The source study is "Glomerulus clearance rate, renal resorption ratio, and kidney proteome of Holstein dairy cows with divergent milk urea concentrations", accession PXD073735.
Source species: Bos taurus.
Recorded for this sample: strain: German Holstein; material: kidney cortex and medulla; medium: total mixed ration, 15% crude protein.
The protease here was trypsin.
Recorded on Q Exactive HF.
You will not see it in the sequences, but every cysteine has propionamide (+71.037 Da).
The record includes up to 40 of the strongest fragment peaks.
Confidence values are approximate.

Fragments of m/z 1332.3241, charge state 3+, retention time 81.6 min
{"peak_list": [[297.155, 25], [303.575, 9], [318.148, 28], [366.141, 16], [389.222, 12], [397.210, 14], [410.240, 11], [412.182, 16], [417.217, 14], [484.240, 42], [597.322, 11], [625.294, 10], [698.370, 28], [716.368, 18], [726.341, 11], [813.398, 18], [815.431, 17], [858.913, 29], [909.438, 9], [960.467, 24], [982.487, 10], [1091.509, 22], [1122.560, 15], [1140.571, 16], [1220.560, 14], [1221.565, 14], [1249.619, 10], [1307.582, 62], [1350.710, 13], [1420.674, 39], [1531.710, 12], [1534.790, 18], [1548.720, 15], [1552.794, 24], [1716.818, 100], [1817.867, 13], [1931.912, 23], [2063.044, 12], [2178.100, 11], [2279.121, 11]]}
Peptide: VM(+15.99)AVDALVTSHPLTTPANEVNTPAQISEMFDTISYSK via the M+1 peak
Estimated probability: 90%
Modified residues: oxidation on M2; Molecular formula: C174H277N43O60S2; Theoretical neutral mass: 3992.9387 Da; Intensity explained: 92%; Bond coverage: 22 of 36; Observed mass: 3993.950 Da (M+1 peak)
What each peak is: int. PAQ = 297.155; b3 = 318.148; a4 = 389.222; y3 = 397.210; int. PAQI = 410.240; int. PANE = 412.182; b4 = 417.217; y4 = 484.240; y5 = 597.322; int. PANEVN = 625.294; y6 = 698.370; b7 = 716.368; y7 = 813.398; b8 = 815.431; y15++ = 858.913; y16++ = 909.438; y8 = 960.467; b19++ = 982.487; y9 = 1091.509; b11-H2O = 1122.560; b11 = 1140.571; y10 = 1220.560; y22++ = 1221.565; y11 = 1307.582; b13 = 1350.710; y12 = 1420.674; y13-NH3 = 1531.710; b15-H2O = 1534.790; y13 = 1548.720; b15 = 1552.794; y15 = 1716.818; y16 = 1817.867; y17 = 1931.912; b20 = 2063.044